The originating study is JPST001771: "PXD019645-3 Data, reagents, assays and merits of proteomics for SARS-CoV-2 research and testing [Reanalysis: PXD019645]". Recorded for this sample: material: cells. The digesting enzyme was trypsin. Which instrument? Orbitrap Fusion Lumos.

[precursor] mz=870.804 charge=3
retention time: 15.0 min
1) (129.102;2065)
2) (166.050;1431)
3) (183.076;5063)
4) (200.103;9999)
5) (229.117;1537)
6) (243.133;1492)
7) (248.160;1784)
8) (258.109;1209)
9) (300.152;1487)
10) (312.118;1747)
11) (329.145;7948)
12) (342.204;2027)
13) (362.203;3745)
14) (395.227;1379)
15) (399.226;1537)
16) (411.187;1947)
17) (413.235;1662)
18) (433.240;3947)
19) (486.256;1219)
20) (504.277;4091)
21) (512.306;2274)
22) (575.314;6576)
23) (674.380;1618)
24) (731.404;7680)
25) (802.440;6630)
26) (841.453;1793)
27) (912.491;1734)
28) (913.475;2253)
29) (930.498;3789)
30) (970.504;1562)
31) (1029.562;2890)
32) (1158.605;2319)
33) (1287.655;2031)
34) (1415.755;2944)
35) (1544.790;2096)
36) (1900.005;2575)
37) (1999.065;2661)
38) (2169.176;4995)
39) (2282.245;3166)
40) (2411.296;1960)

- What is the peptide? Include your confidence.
  AQELGLVELLEKEEVQAGVAAANTK
Match confidence: confident, 99%
Other contenders: none found

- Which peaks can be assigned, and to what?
  200.103 = b2+, 329.145 = b3+, 731.404 = y8+, 802.440 = y9+, 575.314 = y6+, 183.076 = b2-NH3+, 2169.176 = y21+, 504.277 = y5+, 433.240 = y4+, 930.498 = y10+, 362.203 = y3+, 2282.245 = y22+, 1415.755 = y14+, 1029.562 = y11+, 1999.065 = y19+, 1900.005 = y18+, 1158.605 = y12+, 913.475 = y10-NH3+, 1544.790 = y15+, 129.102 = y1-H2O+, 1287.655 = y13+, 342.204 = int. LVE, 2411.296 = y23+, 248.160 = y2+, 312.118 = b3-NH3+, 912.491 = y10-H2O+, 674.380 = y7+, 229.117 = int. VE, 399.226 = int. GLVE, 243.133 = int. EL, 300.152 = int. ELG, 486.256 = int. KEEV, 258.109 = int. QE

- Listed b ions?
  b2 and b3.

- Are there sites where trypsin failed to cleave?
  The count is 1, after K12.

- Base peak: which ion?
  The annotation at m/z 200.103 is b2+, which stands for the first 2 residues (AQ), charge 1+.

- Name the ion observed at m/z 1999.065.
  At m/z 1999.065 the ion is y19+, which denotes the last 19 residues (VELLEKEEVQAGVAAANTK), charge 1+.